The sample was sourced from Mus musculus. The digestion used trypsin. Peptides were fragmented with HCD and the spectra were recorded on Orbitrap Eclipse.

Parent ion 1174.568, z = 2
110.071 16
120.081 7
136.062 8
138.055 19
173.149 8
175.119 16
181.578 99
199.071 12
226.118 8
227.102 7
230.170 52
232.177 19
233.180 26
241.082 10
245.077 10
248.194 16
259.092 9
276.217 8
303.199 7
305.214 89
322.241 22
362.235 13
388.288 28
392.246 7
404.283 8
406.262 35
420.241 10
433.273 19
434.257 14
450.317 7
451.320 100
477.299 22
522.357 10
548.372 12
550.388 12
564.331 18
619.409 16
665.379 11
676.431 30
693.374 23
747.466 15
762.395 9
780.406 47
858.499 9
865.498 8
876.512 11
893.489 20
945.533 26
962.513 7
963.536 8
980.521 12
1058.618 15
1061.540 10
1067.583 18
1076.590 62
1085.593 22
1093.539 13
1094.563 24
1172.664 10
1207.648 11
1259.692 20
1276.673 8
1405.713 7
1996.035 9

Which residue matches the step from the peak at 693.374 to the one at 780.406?
The gap comes to 87.032. The residue that fits is serine (S), residue mass 87.032.

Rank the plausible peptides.
[TMTpro]-TASESISNLS[Phospho]EAGS[Phospho]VK[TMTpro] 99%

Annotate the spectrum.
  305.214 tag ion
  406.262 b1
  451.320 y1
  477.299 b2
  550.388 y2
  564.331 b3
  619.409 y3-H3PO4
  665.379 a4
  676.431 y4-H3PO4
  693.374 b4
  747.466 y5-H3PO4
  762.395 b5-H2O
  780.406 b5
  865.498 a6
  876.512 y6-H3PO4
  893.489 b6
  962.513 b7-H2O
  980.521 b7
  1094.563 b8
  1207.648 b9
  1276.673 b10-H3PO4
  1405.713 b11-H3PO4

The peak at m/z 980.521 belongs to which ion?
For m/z 980.521, the assignment is b7: the first 7 residues (TASESIS), charge 1+.